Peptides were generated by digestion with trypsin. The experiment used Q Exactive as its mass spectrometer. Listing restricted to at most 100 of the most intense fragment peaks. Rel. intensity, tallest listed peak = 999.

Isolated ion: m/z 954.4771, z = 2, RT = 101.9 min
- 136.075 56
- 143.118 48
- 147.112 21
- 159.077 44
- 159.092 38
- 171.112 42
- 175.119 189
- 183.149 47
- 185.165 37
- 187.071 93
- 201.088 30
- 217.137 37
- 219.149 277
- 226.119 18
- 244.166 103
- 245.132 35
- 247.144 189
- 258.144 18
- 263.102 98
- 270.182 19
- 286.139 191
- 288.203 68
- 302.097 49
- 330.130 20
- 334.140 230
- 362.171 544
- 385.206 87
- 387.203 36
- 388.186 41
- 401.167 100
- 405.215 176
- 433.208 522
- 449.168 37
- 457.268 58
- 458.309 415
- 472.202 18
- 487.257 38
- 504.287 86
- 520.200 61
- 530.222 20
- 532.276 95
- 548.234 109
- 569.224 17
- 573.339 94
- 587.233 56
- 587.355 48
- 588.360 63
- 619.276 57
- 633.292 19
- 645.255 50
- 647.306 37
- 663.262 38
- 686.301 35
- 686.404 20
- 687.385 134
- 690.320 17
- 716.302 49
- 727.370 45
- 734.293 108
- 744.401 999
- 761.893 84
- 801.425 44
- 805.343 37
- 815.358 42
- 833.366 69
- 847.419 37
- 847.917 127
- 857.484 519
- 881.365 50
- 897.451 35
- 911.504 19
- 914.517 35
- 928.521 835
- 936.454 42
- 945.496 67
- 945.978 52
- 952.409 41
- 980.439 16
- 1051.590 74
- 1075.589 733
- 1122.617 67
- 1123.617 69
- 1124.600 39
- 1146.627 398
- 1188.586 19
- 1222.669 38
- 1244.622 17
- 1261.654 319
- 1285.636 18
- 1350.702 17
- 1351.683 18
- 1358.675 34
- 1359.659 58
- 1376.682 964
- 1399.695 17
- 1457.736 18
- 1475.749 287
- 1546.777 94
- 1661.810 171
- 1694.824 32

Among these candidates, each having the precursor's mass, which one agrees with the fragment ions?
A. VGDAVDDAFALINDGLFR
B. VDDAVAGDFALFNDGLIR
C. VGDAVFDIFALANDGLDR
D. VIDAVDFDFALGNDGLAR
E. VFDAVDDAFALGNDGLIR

E
A count of matched b and y ions gives 2 for A, 8 for B, 1 for C, 1 for D and 22 for E.

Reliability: confident
Fragment matches: y7 744.401, y13 1376.682, y9 928.521, y10 1075.589, b3 362.171, b4 433.208, y8 857.484, y4 458.309, y11 1146.627, y12 1261.654, y14 1475.749, a2 219.149, int FDA 334.140, int DAV 286.139, b2 247.144, y1 175.119, a4 405.215, y16 1661.810, y6 687.385, int DAVD 401.167, int FD 263.102, b5 532.276, y5 573.339, y15 1546.777, int DA 187.071, b8 833.366, y2 288.203, y13-NH3 1359.659, int DDA 302.097, int AV-CO 143.118, y7-NH3 727.370, int DA-CO 159.077, b8-H2O 815.358, int AV 171.112, b6 647.306, int DDAF 449.168, y13-H2O 1358.675, int VDD 330.130, y14-H2O 1457.736, y12-NH3 1244.622, b9 980.439